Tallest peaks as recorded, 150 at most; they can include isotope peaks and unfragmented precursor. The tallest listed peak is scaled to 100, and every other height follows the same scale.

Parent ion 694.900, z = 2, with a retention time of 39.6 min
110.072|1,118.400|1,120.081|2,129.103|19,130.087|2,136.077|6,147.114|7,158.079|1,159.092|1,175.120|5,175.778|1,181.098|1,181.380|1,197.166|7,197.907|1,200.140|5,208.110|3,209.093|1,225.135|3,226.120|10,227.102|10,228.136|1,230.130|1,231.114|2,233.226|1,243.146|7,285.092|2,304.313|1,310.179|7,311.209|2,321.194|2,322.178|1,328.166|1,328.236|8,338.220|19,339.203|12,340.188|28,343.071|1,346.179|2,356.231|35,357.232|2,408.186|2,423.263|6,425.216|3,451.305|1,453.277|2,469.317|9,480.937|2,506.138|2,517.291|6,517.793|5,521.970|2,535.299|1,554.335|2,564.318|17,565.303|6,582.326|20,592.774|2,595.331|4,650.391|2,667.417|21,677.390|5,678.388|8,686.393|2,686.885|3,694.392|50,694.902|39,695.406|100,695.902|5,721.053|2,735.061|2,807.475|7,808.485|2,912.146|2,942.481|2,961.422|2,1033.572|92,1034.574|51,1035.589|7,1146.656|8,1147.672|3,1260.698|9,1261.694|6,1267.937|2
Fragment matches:
  175.120 y1 +R
  425.216 y3 +YS
  807.475 y7
  1033.572 y9 +PE
  517.291 y9++
  1146.656 y10 +I
  1260.698 y11 +N
  243.146 b2 +KN
  356.231 b3 +I
  582.326 b5 +PE
  408.186 y3-NH3
  225.135 b2-H2O
  226.120 b2-NH3
  338.220 b3-H2O
  339.203 b3-NH3
  564.318 b5-H2O
  565.303 b5-NH3
  678.388 b6-NH3
  328.236 a3
  554.335 a5
  686.393 precursor-NH3++
  694.902 precursor++
  200.140 internal NI-CO
  209.093 internal PE-H2O
  227.102 internal PE
  228.136 internal NI
  322.178 internal IPE-H2O
  340.188 internal IPE
  136.077 immonium Y
  357.232 b3 isotope
  517.793 y9++ isotope
  808.485 y7 isotope
  1034.574 y9 isotope
  1261.694 y11 isotope
Best candidate: KNIPEIVAVYSR
Estimated confidence: 0.99
PTMs: none
Molecular formula: C63H105N17O18
Monoisotopic mass: 1387.7823 Da
Source protein: Uncharacterized protein CXorf38 (CXorf38, Q8TB03)
Position in protein: 193-204
Measured neutral mass: 1387.785 Da
Stretches of unproven order: P4-E5, I6-V9, Y10-S11

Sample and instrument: This sample is of Homo sapiens origin. Precursor fragmentation: HCD.